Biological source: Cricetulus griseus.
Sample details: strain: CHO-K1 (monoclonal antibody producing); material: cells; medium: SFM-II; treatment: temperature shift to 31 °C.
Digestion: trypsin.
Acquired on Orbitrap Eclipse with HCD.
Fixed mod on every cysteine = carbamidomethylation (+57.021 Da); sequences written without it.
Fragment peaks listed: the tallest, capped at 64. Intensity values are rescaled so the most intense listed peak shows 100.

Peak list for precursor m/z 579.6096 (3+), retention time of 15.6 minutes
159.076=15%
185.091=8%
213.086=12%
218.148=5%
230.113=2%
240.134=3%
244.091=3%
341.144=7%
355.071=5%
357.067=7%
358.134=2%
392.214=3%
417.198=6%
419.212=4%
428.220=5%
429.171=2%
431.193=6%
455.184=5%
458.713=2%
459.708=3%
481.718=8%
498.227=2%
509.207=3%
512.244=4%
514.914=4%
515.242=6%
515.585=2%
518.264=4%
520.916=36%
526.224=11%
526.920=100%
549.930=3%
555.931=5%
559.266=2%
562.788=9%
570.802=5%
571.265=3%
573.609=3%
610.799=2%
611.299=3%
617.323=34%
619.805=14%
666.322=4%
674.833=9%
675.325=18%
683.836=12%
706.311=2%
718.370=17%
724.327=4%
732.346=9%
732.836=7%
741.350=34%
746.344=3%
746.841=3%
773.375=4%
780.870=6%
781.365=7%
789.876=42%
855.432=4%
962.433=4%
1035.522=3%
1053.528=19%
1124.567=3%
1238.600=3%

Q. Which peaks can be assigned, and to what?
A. 159.076 is b2, 185.091 is internal SP, 213.086 is internal PD, 218.148 is y2, 244.091 is internal DQ, 341.144 is internal PDQ, 358.134 is internal DQN, 392.214 is y4, 419.212 is y8-H2O²⁺, 428.220 is y8²⁺, 429.171 is internal DQNA, 455.184 is internal PDQN, 518.264 is y10-H2O²⁺, 526.224 is internal PDQNA, 526.920 is y15³⁺, 555.931 is y16³⁺, 562.788 is y11²⁺, 573.609 is prec-H2O³⁺, 610.799 is y12-H2O²⁺, 611.299 is y12-NH3²⁺, 617.323 is y6, 619.805 is y12²⁺, 674.833 is y13-H2O²⁺, 675.325 is y13-NH3²⁺, 683.836 is y13²⁺, 718.370 is y7, 732.346 is y14-H2O²⁺, 732.836 is y14-NH3²⁺, 741.350 is y14²⁺, 780.870 is y15-H2O²⁺, 781.365 is y15-NH3²⁺, 789.876 is y15²⁺, 855.432 is y8, 1035.522 is y10-H2O, 1053.528 is y10, 1124.567 is y11, 1238.600 is y12

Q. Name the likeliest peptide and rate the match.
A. ASPDQNAPTHTPQSSAK - 99%